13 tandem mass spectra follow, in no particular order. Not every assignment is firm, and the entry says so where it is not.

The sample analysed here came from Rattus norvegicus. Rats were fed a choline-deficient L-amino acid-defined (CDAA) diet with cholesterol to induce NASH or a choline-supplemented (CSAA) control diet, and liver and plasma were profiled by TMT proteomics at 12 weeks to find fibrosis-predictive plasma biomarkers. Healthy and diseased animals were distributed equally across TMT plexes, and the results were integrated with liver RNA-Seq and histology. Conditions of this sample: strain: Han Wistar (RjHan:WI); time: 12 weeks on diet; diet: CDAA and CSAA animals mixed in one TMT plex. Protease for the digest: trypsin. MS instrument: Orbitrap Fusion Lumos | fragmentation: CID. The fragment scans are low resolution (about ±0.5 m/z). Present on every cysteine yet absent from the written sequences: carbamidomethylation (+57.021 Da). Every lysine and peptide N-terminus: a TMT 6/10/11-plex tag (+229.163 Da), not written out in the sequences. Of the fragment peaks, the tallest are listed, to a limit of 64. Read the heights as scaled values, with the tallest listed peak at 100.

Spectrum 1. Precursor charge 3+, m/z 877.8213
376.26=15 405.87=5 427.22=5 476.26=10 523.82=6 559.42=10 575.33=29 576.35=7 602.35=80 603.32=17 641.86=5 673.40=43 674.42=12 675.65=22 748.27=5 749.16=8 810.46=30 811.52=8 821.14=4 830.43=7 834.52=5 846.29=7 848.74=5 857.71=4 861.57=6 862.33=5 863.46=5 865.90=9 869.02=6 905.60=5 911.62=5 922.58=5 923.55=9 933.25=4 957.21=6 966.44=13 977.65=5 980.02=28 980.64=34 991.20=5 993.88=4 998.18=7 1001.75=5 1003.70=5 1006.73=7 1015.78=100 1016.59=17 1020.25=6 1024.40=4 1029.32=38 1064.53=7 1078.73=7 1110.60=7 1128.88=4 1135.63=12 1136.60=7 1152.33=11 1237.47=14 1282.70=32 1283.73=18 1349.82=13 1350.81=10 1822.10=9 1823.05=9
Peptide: VFVPTGFSAFPSELLHAPEK
Assignment confidence: very high, 99%
Other candidates: none close
Molecular formula: C120[13C]8H193N25[15N]2O32
Source protein: Epoxide hydrolase 1 (Ephx1, P07687)
Neutral mass: 2630.442 Da
Marked peaks:
376.26: y1
405.87: y5++
476.26: b2
575.33: b3
576.35: b3 isotope
602.35: y3
603.32: y3 isotope
641.86: b10++
673.40: y4
674.42: y4 isotope
675.65: y10++
749.16: y11++
810.46: y5
811.52: y5 isotope
830.43: b6
905.60: y6-H2O
911.62: b15++
923.55: y6
977.65: b7
980.02: b16++
980.64: y16++
1006.73: b17-H2O++
1015.78: b17++
1029.32: y17++
1078.73: y18++
1128.88: b19++
1135.63: b9
1136.60: b9 isotope
1152.33: y19++
1282.70: b10
1283.73: b10 isotope
1349.82: y10
1350.81: y10 isotope
1822.10: b15
1823.05: b15 isotope

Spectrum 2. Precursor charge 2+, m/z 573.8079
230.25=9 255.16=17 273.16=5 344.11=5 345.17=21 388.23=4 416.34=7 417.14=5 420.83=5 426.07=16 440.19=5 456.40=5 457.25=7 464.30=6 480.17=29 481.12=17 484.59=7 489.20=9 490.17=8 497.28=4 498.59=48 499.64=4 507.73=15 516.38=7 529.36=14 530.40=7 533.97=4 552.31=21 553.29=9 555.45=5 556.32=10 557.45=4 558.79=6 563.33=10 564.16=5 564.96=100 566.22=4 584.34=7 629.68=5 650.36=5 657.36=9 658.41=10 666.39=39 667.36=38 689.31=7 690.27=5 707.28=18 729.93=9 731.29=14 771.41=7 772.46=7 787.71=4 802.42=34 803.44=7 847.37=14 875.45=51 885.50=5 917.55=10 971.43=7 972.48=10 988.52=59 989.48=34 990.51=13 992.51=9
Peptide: DAFSGPAPR
Assignment confidence: very high, 99%
Other candidates: none close
Molecular formula: C48[13C]4H80N13[15N]O15
Neutral mass: 1145.601 Da
Marked peaks:
255.16: y2-NH3
345.17: b1
388.23: a2
416.34: b2
440.19: y4
480.17: y5-NH3
497.28: y5
563.33: b3
564.96: precursor-H2O++
566.22: y6-H2O
584.34: y6
650.36: b4
689.31: b5-H2O
707.28: b5
731.29: y7
802.42: y8
803.44: y8 isotope
875.45: b7
972.48: b8

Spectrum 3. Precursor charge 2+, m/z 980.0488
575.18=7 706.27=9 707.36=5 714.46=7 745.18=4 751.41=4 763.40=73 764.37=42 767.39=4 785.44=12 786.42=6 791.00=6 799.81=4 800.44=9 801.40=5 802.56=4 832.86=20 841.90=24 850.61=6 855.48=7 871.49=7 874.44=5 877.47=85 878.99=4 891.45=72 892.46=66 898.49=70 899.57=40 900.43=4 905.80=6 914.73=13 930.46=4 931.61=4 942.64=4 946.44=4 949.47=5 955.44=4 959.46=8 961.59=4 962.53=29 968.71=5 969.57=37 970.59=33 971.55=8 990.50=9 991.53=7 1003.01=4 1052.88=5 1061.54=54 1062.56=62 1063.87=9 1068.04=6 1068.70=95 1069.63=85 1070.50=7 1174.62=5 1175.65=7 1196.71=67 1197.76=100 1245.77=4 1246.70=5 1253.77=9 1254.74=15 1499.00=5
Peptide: IEIEAIAVQGPFTTAGL
Assignment confidence: high, 90%
Other candidates: none close
Molecular formula: C87[13C]4H148N19[15N]O27
Source protein: 2-iminobutanoate/2-iminopropanoate deaminase (Rida, P52759)
Neutral mass: 1958.083 Da
Marked peaks:
706.27: y7
707.36: y7 isotope
714.46: b4
763.40: y8
764.37: y8 isotope
767.39: b5-H2O
785.44: b5
786.42: b5 isotope
874.44: y9-NH3
891.45: y9
898.49: b6
899.57: b6 isotope
969.57: b7
990.50: y10
991.53: y10 isotope
1061.54: y11
1068.70: b8
1174.62: y12
1196.71: b9
1245.77: y13
1253.77: b10

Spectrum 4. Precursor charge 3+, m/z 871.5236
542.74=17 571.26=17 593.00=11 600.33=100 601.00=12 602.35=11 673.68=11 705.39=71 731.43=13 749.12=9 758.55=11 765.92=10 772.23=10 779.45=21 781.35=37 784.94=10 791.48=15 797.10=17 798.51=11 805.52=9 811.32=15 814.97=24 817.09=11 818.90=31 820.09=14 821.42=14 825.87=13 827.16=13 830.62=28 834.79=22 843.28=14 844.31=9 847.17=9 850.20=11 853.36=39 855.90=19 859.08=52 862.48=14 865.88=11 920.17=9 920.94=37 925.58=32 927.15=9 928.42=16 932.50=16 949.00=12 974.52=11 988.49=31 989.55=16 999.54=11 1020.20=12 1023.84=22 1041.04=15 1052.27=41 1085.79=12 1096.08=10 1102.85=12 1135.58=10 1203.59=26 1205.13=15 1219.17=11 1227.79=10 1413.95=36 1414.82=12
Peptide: LVDIKGDPIPNEQVFIK
Assignment confidence: high, 85%
Other candidates: none close
Molecular formula: C113[13C]12H205N24[15N]3O32
Neutral mass: 2611.549 Da
Marked peaks:
600.33: b7++
602.35: y8++
705.39: b9++
811.32: b11++
1135.58: y16++
1203.59: y8
1413.95: y10
1414.82: y10 isotope

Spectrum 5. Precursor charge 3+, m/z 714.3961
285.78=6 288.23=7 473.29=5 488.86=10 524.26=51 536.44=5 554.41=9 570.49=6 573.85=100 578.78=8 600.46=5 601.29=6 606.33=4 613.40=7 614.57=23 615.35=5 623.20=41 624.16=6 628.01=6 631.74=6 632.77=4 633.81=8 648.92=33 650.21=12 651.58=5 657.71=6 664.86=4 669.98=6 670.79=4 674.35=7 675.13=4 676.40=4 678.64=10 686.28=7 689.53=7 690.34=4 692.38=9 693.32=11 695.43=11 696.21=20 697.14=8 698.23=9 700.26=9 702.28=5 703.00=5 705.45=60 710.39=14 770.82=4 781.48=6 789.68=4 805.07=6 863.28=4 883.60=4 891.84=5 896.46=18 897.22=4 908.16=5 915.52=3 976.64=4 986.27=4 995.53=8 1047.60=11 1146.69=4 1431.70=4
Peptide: NINEYLAVVDAPPVELR
Assignment confidence: very high, 99%
Other candidates: none close
Molecular formula: C94[13C]4H158N23[15N]O29
Source protein: FAD-dependent oxidoreductase domain-containing protein 1 (Foxred1, A6JYJ8)
Neutral mass: 2140.166 Da
Marked peaks:
288.23: y2
488.86: b6++
524.26: b7++
573.85: b8++
613.40: y5
614.57: b9-H2O++
623.20: b9++
692.38: y6-H2O
693.32: y6-NH3
700.26: b4
710.39: y6
781.48: y7
896.46: y8
976.64: b6
995.53: y9
1047.60: b7
1146.69: b8
1431.70: b11

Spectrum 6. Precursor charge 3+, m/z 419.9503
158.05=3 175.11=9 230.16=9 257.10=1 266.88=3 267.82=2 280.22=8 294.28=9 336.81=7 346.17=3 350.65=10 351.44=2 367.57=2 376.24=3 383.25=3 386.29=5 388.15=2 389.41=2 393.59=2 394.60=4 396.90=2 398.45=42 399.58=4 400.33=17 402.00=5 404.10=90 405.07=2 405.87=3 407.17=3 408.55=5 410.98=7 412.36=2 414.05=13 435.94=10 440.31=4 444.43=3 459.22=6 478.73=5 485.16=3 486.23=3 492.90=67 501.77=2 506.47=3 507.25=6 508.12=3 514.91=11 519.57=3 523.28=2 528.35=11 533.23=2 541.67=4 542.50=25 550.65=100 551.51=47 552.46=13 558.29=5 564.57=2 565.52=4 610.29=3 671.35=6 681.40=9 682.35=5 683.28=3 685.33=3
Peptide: KLVANVR
Assignment confidence: very high, 99%
Other candidates: none close
Molecular formula: C51[13C]8H106N14[15N]2O13
Source protein: Long-chain fatty acid transport protein 5 (Slc27a5, Q9ES38)
Neutral mass: 1256.829 Da
Marked peaks:
175.11: y1
230.16: y4++
294.28: b1++
350.65: b2++
400.33: b3++
414.05: precursor-H2O+++
435.94: b4++
459.22: y4
492.90: b5++
542.50: b6++
558.29: y5
671.35: y6

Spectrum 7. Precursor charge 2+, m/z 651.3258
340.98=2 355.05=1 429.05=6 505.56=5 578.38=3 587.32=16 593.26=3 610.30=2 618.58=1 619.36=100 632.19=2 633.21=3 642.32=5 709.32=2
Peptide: TM[Oxidation]DEM[Oxidation]GK
Assignment confidence: low, 60%
Other candidates: none close
Neutral mass: 1300.637 Da
Marked peaks:
593.26: b3
642.32: precursor-H2O++
709.32: y4

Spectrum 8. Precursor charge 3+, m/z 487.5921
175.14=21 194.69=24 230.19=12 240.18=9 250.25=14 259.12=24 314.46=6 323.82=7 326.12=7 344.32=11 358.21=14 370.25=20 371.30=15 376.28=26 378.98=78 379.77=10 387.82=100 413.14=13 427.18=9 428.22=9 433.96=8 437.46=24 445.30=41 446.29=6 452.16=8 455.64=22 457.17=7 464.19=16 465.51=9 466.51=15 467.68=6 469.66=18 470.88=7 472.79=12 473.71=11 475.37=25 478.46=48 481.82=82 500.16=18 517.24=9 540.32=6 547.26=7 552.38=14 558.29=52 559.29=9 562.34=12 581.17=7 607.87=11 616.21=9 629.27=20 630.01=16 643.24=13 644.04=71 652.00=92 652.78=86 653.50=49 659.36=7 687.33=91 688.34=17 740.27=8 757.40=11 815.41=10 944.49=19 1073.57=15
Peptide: QSLEQEEGRR
Assignment confidence: very high, 99%
Other candidates: none close
Molecular formula: C56[13C]4H102N19[15N]O22
Source protein: Apoptotic chromatin condensation inducer in the nucleus (Acin1, E9PST5)
Neutral mass: 1459.754 Da
Marked peaks:
175.14: y1
194.69: y3++
259.12: y4++ or y6+++
323.82: y5++
358.21: b1
370.25: y3-H2O
387.82: y6++
427.18: b2-H2O
428.22: b2-NH3
445.30: b2
446.29: b2 isotope
452.16: y7++
472.79: b6++
481.82: precursor-H2O+++
517.24: y4
540.32: b3-H2O
552.38: y9++
558.29: b3
559.29: b3 isotope
629.27: y5-NH3
644.04: b9++
659.36: a4
687.33: b4
688.34: b4 isotope
815.41: b5
944.49: b6
1073.57: b7

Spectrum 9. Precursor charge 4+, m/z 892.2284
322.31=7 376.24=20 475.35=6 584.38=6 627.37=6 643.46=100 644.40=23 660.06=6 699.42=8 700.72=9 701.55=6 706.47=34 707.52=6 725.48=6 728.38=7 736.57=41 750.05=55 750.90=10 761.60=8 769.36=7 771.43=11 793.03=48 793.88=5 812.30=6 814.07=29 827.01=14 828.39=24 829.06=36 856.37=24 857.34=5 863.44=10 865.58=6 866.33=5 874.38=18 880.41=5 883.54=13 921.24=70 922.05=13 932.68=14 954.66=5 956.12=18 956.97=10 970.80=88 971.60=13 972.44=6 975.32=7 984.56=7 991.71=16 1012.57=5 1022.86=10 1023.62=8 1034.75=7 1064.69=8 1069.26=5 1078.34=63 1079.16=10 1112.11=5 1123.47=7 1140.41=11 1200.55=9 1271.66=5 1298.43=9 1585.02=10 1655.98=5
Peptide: DAGIITQETLEALAQGVQSPDEVAEQPAVK
Assignment confidence: high, 90%
Other candidates: none close
Molecular formula: C149[13C]8H259N37[15N]2O54
Source protein: Epiplakin 1 (Eppk1, A0A8I6AHY5)
Neutral mass: 3564.884 Da
Marked peaks:
322.31: y4++
376.24: y1
475.35: y2
643.46: y4
644.40: y4 isotope
699.42: b5
706.47: y11++
736.57: b12++
750.05: y12++
771.43: y5
793.03: b13++
814.07: y13++
863.44: y14++
921.24: b16++
954.66: y7-NH3
956.12: y16++
970.80: b17++
991.71: y17++
1034.75: b18++
1069.26: b19-H2O++
1078.34: b19++
1271.66: b10
1298.43: b23++
1585.02: b13
1655.98: b14

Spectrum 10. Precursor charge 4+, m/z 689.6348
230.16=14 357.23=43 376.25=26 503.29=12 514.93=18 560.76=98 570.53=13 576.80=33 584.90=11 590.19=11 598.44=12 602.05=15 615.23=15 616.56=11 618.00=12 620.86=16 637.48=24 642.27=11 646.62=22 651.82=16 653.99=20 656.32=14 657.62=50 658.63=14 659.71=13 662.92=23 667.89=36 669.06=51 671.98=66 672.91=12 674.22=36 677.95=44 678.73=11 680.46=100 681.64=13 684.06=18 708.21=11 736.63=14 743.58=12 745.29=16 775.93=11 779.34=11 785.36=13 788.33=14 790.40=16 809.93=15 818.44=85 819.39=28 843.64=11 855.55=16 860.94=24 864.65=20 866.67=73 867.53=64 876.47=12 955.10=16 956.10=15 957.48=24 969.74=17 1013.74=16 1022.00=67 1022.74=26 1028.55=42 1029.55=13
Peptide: VRIDEYDYSKPIEGQQK
Assignment confidence: very high, 99%
Other candidates: none close
Molecular formula: C115[13C]12H202N27[15N]3O37
Source protein: Succinate dehydrogenase [ubiquinone] flavoprotein subunit, mitochondrial (Sdha, Q920L2)
Neutral mass: 2754.510 Da
Marked peaks:
357.23: b4++
376.25: y1
503.29: b6++
514.93: y7++
560.76: b7++
576.80: b10+++
598.44: b3
642.27: b8++
818.44: y5
819.39: y5 isotope
855.55: b10-H2O++
864.65: b10++
957.48: y12++
969.74: b12++
1022.00: y13++
1028.55: y7
1029.55: y7 isotope

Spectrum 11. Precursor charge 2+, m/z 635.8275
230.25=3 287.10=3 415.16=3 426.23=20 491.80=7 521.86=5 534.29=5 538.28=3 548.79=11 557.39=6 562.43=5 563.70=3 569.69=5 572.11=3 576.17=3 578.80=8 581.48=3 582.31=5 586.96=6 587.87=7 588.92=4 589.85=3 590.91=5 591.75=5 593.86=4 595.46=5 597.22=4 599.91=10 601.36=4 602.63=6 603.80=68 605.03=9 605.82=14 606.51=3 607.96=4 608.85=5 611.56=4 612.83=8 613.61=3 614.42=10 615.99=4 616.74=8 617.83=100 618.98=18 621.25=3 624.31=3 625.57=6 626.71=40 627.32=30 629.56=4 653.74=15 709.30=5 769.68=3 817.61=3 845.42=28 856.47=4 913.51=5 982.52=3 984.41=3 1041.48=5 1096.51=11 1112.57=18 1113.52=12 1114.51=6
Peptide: GAGFGPEHNR
Assignment confidence: very high, 99%
Other candidates: none close
Molecular formula: C52[13C]4H84N17[15N]O16
Neutral mass: 1269.640 Da
Marked peaks:
287.10: b1
415.16: b3
426.23: y3
534.29: a4
538.28: y4-NH3
548.79: b9++
562.43: b4
601.36: b5-H2O
626.71: precursor-H2O++
709.30: y6
845.42: b7
856.47: y7
913.51: y8
982.52: b8
984.41: y9
1096.51: b9

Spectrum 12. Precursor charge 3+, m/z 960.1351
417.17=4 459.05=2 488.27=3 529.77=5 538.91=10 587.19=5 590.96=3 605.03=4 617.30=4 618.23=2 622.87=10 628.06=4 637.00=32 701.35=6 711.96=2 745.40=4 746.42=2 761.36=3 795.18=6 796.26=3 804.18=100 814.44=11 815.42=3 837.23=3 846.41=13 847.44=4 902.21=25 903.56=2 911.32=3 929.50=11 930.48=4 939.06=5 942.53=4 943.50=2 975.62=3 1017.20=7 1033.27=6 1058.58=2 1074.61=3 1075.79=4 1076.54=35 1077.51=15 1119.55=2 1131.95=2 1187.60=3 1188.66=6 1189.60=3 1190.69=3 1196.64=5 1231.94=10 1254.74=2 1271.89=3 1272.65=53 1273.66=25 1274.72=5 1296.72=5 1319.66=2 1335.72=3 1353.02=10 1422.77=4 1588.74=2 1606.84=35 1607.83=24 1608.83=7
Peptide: ESGPTLDM[Oxidation]PVPSSFNDITQEAELR
Assignment confidence: very high, 99%
Other candidates: none close
Molecular formula: C120[13C]4H197N30[15N]O45S
Source protein: Beta-glucuronidase (Gusb, P06760)
Neutral mass: 2877.383 Da
Marked peaks:
417.17: y3
488.27: y4
538.91: b8++
617.30: y5
618.23: y5 isotope
637.00: b10++
701.35: b5
711.96: y12++
745.40: y6
804.18: y14++
814.44: b6
815.42: b6 isotope
846.41: y7
847.44: y7 isotope
902.21: y16++
929.50: b7
930.48: b7 isotope
942.53: y8-NH3
943.50: y8-NH3 isotope
975.62: y17++
1017.20: b17++
1074.61: y9
1076.54: b8
1077.51: b8 isotope
1231.94: b21++
1254.74: b10-H2O
1272.65: b10
1273.66: b10 isotope
1335.72: y11
1353.02: b23++
1422.77: y12
1588.74: y14-H2O
1606.84: y14
1607.83: y14 isotope

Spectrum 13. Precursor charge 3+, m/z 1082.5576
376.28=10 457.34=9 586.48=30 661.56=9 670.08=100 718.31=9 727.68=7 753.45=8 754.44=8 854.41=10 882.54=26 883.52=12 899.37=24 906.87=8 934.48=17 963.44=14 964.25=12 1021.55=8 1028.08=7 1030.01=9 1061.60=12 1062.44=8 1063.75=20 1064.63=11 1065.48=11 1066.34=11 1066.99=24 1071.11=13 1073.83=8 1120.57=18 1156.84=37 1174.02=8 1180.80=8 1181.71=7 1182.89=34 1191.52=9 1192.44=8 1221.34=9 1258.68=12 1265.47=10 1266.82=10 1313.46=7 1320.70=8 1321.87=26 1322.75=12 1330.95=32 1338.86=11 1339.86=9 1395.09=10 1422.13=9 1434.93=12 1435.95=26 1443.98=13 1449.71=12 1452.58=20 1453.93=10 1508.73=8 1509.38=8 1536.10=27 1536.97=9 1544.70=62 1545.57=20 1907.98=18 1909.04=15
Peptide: LNFNSEGEAEELMVDNWRPAQPLK
Assignment confidence: very high, 99%
Other candidates: none close
Molecular formula: C138[13C]8H227N35[15N]2O44S
Source protein: Carbonic anhydrase 2 (Ca2, P27139)
Neutral mass: 3244.651 Da
Marked peaks:
376.28: y1
457.34: b2
586.48: y3
670.08: y9++
718.31: b4
727.68: y10++
882.54: y6
883.52: y6 isotope
899.37: y13++
934.48: b6
963.44: y14++ or a7
1021.55: y7-NH3
1028.08: y15++
1063.75: y16++
1120.57: b8
1156.84: y18++
1182.89: b18++
1191.52: b9
1221.34: y19++
1266.82: b20++
1313.46: y21-NH3++
1320.70: b10
1321.87: y21++ or b21-H2O++
1330.95: b21++
1338.86: y9
1339.86: y9 isotope
1395.09: y22++
1435.95: b23++
1449.71: b11
1452.58: y23++
1453.93: y10
1544.70: b12-H2O
1545.57: b12-H2O isotope
1907.98: b15
1909.04: b15 isotope